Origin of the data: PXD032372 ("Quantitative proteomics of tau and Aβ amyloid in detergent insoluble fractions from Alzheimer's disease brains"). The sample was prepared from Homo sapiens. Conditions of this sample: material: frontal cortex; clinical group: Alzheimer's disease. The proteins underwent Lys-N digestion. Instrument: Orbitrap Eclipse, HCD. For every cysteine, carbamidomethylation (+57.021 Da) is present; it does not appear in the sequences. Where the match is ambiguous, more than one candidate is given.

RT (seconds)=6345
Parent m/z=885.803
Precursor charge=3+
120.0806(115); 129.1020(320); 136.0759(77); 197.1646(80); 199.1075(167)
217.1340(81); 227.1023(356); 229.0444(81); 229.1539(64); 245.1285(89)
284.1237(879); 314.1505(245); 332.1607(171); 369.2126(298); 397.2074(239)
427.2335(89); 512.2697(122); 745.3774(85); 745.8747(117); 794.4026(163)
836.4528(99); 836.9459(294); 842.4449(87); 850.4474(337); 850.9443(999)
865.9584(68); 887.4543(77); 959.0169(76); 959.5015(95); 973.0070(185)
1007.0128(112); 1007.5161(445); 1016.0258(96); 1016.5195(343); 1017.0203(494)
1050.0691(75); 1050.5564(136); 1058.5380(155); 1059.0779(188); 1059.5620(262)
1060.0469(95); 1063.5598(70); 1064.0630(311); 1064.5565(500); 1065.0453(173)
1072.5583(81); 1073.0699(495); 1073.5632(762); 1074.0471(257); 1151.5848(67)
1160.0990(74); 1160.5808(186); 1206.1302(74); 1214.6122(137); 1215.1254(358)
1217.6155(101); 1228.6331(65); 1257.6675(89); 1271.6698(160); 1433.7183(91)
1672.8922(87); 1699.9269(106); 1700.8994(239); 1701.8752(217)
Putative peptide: KLLEGEECRIGFGPIPFSLPEGLP
Confidence: very likely
PTMs: only the fixed ones | Explained intensity: 21% | Bond coverage: 6 of 23 | Protein: Neurofilament heavy polypeptide (NEFH, P12036) | Order taken from the database: K1-I10, G11-G13, P14-I15, P16-S18, P20-G22, L23-P24
Explained peaks:
mz,ion
120.0806,immonium F
229.1539,y2
397.2074,y4-H2O
512.2697,y5
745.3774,b13^2+
745.8747,b13^2+ iso1
850.4474,b15^2+
1007.0128,b18-H2O^2+
1007.5161,b18-NH3^2+
1016.0258,b18^2+
1063.5598,b19-H2O^2+
1064.0630,b19-NH3^2+
1064.5565,b19-NH3^2+ iso1
1072.5583,b19^2+
1228.6331,b10